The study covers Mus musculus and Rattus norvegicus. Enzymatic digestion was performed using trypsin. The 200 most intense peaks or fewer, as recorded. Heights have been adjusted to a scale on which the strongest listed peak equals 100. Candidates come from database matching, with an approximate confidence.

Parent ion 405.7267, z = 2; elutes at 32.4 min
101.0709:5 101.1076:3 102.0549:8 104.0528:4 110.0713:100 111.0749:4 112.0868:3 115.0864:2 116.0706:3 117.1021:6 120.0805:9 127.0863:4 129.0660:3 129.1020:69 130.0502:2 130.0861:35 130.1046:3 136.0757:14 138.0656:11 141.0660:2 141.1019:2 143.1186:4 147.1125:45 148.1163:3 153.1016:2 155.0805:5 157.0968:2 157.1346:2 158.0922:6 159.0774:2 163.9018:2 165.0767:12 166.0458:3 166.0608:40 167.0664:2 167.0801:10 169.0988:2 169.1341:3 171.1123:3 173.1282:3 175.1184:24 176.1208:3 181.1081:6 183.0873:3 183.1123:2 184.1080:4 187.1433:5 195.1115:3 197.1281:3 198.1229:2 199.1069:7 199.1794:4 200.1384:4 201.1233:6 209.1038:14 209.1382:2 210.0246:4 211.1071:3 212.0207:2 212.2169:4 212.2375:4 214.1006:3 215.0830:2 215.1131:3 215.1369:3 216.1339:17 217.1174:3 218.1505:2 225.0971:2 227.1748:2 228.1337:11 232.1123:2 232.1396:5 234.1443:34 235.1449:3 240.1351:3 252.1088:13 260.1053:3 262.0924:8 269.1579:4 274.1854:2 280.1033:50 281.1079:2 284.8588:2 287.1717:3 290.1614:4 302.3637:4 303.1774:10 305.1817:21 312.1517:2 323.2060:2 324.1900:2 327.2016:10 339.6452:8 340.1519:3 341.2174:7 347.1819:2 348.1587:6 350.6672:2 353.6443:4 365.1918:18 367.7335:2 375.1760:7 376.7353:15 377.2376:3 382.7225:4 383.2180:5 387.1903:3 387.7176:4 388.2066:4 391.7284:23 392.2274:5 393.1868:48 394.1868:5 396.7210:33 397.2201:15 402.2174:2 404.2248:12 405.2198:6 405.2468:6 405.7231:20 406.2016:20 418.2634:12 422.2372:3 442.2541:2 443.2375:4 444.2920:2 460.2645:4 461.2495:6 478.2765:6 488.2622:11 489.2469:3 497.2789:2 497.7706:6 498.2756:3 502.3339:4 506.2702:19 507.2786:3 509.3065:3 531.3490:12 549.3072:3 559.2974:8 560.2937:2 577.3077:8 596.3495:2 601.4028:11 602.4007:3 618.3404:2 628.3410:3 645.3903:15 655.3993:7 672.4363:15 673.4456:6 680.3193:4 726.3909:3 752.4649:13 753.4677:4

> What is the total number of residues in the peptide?
It has 7 residues.

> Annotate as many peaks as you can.
imm. K = 101.1076 | imm. H = 110.0713 | imm. H 13C = 111.0749 | y1-H2O = 129.1020 | y1-NH3 = 130.0861 | y1-H2O 13C = 130.1046 | a1 = 138.0656 | int. AS-H2O = 141.0660 | y1 = 147.1125 | y1 13C = 148.1163 | int. AS = 159.0774 | b1 = 166.0608 | b1 13C = 167.0664 | int. LL-CO = 199.1794 | int. NL-CO = 200.1384 | y4-NH3++ = 201.1233 | y2-H2O = 216.1339 | y2-NH3 = 217.1174 | int. LL = 227.1748 | int. NL = 228.1337 | y2 = 234.1443 | y2 13C = 235.1449 | a2 = 252.1088 | b2-H2O = 262.0924 | b2 = 280.1033 | b2 13C = 281.1079 | y3-H2O = 287.1717 | y3 = 305.1817 | int. NLL = 341.2174 | a3 = 365.1918 | b3-H2O = 375.1760 | b3 = 393.1868 | b3 13C = 394.1868 | p-H2O++ = 396.7210 | p-H2O++ 13C = 397.2201 | p++ = 405.7231 | y4 = 418.2634 | a4 = 478.2765 | b4-H2O = 488.2622 | b4-NH3 = 489.2469 | b4 = 506.2702 | b4 13C = 507.2786 | y5 = 531.3490 | a5 = 549.3072 | b5-H2O = 559.2974 | b5-H2O 13C = 560.2937 | b5 = 577.3077 | y6 = 645.3903

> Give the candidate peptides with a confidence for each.
1) (+27.99)-HNLLASK: 90%

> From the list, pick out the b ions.
b1, b2, b3, b4 and b5.